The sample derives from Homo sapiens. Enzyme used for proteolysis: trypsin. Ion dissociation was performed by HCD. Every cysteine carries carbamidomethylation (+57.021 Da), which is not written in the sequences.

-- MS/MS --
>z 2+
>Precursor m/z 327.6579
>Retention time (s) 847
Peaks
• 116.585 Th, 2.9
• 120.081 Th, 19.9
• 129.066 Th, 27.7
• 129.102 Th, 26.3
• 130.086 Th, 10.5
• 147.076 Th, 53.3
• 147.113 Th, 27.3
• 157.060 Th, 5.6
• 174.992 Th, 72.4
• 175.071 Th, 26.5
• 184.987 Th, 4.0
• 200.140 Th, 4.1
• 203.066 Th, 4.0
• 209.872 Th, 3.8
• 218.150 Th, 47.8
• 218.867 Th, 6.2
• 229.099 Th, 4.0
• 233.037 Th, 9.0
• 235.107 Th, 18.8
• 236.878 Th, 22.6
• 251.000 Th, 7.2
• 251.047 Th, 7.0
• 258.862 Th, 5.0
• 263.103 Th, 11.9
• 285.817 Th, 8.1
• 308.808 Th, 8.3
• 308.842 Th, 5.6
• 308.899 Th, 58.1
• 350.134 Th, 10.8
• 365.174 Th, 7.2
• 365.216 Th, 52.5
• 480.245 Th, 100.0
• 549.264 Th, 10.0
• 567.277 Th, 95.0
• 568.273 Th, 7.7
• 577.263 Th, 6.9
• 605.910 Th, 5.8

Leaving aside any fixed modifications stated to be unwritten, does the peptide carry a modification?
No reportable modification.

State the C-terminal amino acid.
The residue is lysine (K).

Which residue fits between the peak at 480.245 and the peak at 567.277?
The spacing of 87.032 matches serine (S), whose residue mass is 87.032.

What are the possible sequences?
SSDFAK
Confidence in the match: 0.99

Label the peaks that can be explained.
120.081: immonium F
129.102: y1-H2O
130.086: y1-NH3
147.076: a2
147.113: y1
157.060: b2-H2O
175.071: b2
200.140: y2-H2O
203.066: internal SD
218.150: y2
235.107: internal DF-CO
263.103: internal DF
350.134: internal SDF
365.216: y3
480.245: y4
549.264: y5-H2O
567.277: y5